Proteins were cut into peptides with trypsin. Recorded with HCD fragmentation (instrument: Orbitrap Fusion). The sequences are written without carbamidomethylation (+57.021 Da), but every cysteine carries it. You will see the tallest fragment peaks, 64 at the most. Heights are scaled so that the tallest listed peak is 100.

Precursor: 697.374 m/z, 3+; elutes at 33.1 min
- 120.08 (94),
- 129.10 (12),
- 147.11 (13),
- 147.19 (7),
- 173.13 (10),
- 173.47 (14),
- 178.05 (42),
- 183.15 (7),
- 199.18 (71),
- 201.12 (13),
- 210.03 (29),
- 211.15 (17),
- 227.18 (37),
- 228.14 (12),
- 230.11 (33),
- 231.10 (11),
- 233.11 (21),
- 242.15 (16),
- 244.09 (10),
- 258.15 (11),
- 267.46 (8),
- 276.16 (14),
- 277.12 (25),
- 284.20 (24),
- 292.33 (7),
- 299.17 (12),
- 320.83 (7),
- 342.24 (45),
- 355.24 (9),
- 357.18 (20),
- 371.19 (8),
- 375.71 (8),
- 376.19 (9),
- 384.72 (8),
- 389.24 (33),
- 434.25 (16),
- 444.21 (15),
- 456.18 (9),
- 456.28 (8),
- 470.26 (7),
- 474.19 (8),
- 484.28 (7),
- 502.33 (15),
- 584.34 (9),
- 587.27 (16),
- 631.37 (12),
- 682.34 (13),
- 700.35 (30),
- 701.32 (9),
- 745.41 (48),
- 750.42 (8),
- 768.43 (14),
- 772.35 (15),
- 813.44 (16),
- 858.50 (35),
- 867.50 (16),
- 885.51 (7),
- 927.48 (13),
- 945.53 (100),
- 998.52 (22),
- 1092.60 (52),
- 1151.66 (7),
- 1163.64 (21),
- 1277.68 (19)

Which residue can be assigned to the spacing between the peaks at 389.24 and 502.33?
The spacing comes out at 113.09. That corresponds to leucine or isoleucine (L/I), residue mass 113.08.

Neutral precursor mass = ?
2089.100 Da; that is (m/z − 1.00728) times 3.

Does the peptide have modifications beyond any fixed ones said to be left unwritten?
Nope.

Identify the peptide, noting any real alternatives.
LIAGESEINAFSLNEILEK
ID confidence: 99%

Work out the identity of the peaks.
  945.53 y8
  120.08 imm(F)
  199.18 a2
  1092.60 y9
  745.41 y6
  227.18 b2
  858.50 y7
  389.24 y3
  700.35 b7
  998.52 b10
  1163.64 y10
  357.18 internal EIN
  1277.68 y11
  813.44 b8
  242.15 internal IAG
  502.33 y4
  444.21 internal SEIN
  276.16 y2
  927.48 b9
  201.12 internal SL
  682.34 b7-H2O
  147.11 y1
  631.37 y5
  299.17 internal INA
  228.14 internal IN
  129.10 y1-H2O
  258.15 y2-H2O
  244.09 internal NE
  173.13 internal SL-CO
  355.24 b4
  371.19 internal IAGE
  456.28 a5
  484.28 b5
  470.26 internal LNEI

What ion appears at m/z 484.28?
Peak at m/z 484.28, assigned b5: the first 5 residues (LIAGE), charge 1+.

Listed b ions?
b2, b4, b5, b7, b8, b9 and b10.

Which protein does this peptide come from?
DNA gyrase subunit B (gyrB_2, A0A2C9CG64, Kuenenia stuttgartiensis), residues 723 to 741 (not unique: other genes encoding it, 1).

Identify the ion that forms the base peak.
The peak at m/z 945.53 is the ion y8, which here means the last 8 residues (SLNEILEK), charge 1+.